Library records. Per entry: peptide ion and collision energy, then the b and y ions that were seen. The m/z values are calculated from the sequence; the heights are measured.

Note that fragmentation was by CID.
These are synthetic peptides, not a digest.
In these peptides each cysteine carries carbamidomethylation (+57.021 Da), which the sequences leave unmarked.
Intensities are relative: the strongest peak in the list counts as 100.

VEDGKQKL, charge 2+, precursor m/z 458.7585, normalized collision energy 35
229.118 61 b2
258.679 2 y4(2+)
260.197 6 y2
287.190 6 y5(2+)
329.164 1 b6(2+)
344.145 14 b3
344.703 43 y6(2+)
388.255 4 y3
393.211 44 b7(2+)
401.167 3 b4
409.224 29 y7(2+)
516.350 4 y4
529.262 6 b5
573.372 28 y5
657.320 12 b6
688.399 100 y6
785.415 5 b7
817.441 10 y7

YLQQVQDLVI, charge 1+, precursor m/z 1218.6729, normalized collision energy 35
533.272 1 b4
632.340 5 b5
760.399 3 b6
814.467 1 y7
875.426 4 b7
942.525 4 y8
988.510 29 b8
1087.578 100 b9

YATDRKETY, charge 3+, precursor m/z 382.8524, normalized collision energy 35
182.081 3 y1
235.108 10 b2
283.129 1 y2
348.687 9 y5(2+)
368.193 2 b6(2+)
406.201 2 y6(2+)
432.714 1 b7(2+)
456.725 100 y7(2+)
483.238 24 b8(2+)
492.243 91 y8(2+)

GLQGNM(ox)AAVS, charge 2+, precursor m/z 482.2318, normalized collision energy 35
171.113 7 b2
205.118 28 y2
276.155 3 y3
299.171 14 b3
347.193 17 y4
356.193 7 b4
470.236 17 b5
494.228 17 y5
608.271 7 y6
617.271 28 b6
665.292 31 y7
688.308 14 b7
759.345 100 b8
858.414 83 b9

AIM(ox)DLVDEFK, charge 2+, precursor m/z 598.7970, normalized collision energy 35
185.128 9 b2
294.181 16 y2
332.164 13 b3
375.705 7 y6(2+)
423.224 15 y3
433.219 9 y7(2+)
447.191 15 b4
506.736 100 y8(2+)
538.251 60 y4
560.275 42 b5
563.278 44 y9(2+)
637.319 56 y5
659.343 35 b6
750.403 20 y6
774.370 16 b7
865.430 55 y7
903.413 15 b8
1012.466 98 y8
1050.481 16 b9

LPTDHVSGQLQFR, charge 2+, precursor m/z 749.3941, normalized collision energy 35
322.187 7 y2
332.177 2 b6(2+)
427.219 11 b4
450.246 8 y3
536.288 24 y9(2+)
563.330 10 y4
564.278 17 b5
588.804 1 b11(2+)
593.802 13 y10(2+)
644.326 21 y11(2+)
662.338 2 b12(2+)
663.346 39 b6
691.389 11 y5
692.852 63 y12(2+)
807.400 4 b8
835.442 100 y7
934.510 40 y8
935.458 20 b9
1048.542 12 b10
1071.569 30 y9
1176.601 8 b11
1186.596 10 y10
1287.644 10 y11
1323.669 4 b12

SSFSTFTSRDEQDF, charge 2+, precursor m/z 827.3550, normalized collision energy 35
281.113 6 y2
322.140 10 b3
409.172 10 y3
501.238 1 b9(2+)
510.219 5 b5
538.214 2 y4
558.751 3 b10(2+)
572.749 1 y9(2+)
623.273 9 y10(2+)
653.241 12 y5
657.288 18 b6
666.789 6 y11(2+)
687.302 33 b12(2+)
740.323 48 y12(2+)
744.815 100 b13(2+)
758.336 9 b7
783.839 7 y13(2+)
809.342 98 y6
845.368 3 b8
896.374 59 y7
997.422 78 y8
1001.469 32 b9
1116.496 14 b10
1144.491 54 y9
1245.538 53 y10
1332.570 23 y11
1373.597 23 b12
1479.639 8 y12
1488.624 1 b13

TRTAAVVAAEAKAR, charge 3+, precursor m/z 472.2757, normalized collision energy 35
175.119 11 y1
223.148 9 y4(2+)
246.156 14 y2
251.143 1 b5(2+)
258.156 2 b2
287.669 7 y5(2+)
300.677 7 b6(2+)
323.188 35 y6(2+)
350.211 32 b7(2+)
359.204 54 b3
374.251 27 y3
385.730 33 b8(2+)
408.240 28 y8(2+)
421.248 10 b9(2+)
430.241 8 b4
445.288 64 y4
457.775 11 y9(2+)
485.769 3 b10(2+)
493.293 1 y10(2+)
501.278 21 b5
528.812 3 y11(2+)
574.331 70 y5
579.336 10 y12(2+)
585.336 3 b12(2+)
600.346 100 b6
620.854 9 b13(2+)
645.368 88 y6
657.386 1 y13(2+)
699.415 62 b7
716.405 64 y7
770.452 33 b8
815.473 10 y8
841.489 12 b9
970.532 5 b10
1041.569 3 b11

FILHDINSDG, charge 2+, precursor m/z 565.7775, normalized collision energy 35
191.066 6 y2
261.160 8 b2
278.098 8 y3
374.244 5 b3
392.141 10 y4
427.232 7 b7(2+)
470.748 7 b8(2+)
492.243 2 y9(2+)
505.225 3 y5
511.303 5 b4
528.261 100 b9(2+)
620.252 2 y6
626.330 4 b5
739.414 31 b6
757.311 3 y7
853.457 36 b7
870.395 15 y8
940.489 25 b8

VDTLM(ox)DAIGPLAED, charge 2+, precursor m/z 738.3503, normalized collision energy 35
334.124 1 y3
544.261 5 y5
576.270 3 b5
601.283 90 y6
691.297 4 b6
714.367 11 y7
762.334 7 b7
785.404 3 y8
875.418 100 b8
900.431 4 y9
932.439 6 b9
1047.466 2 y10
1142.576 4 b11
1213.613 6 b12

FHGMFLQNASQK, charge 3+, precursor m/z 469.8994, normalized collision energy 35
147.113 4 y1
274.145 10 y5(2+)
275.171 2 y2
285.135 2 b2
338.175 26 y6(2+)
342.156 3 b3
362.203 42 y3
367.178 67 b6(2+)
394.717 9 y7(2+)
431.207 64 b7(2+)
433.241 27 y4
488.229 26 b8(2+)
523.747 53 b9(2+)
547.283 100 y5
562.282 2 y10(2+)
567.263 3 b10(2+)
620.265 19 b5
631.293 18 b11(2+)
675.342 35 y6
733.349 22 b6
861.408 6 b7

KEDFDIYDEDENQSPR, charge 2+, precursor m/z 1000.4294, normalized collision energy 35
359.204 5 y3
373.172 7 b3
487.262 4 y4
520.240 5 b4
601.305 20 y5
635.267 30 b5
730.348 55 y6
748.351 25 b6
845.375 24 y7
911.415 18 b7
936.382 3 y15(2+)
974.417 66 y8
1026.442 40 b8
1089.444 49 y9
1155.484 10 b9
1252.508 100 y10
1270.511 28 b10
1365.592 58 y11
1399.554 8 b11
1480.619 21 y12
1513.597 3 b12
1627.687 20 y13
1641.655 6 b13
1728.687 4 b14
1742.714 12 y14
1871.757 5 y15

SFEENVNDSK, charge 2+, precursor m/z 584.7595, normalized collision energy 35
234.145 13 y2
235.108 30 b2
349.172 12 y3
364.150 12 b3
463.215 51 y4
467.709 16 y8(2+)
493.193 14 b4
541.243 8 y9(2+)
562.283 19 y5
607.236 6 b5
676.326 34 y6
706.304 19 b6
805.369 47 y7
820.347 5 b7
934.411 100 y8
935.374 49 b8
1022.406 3 b9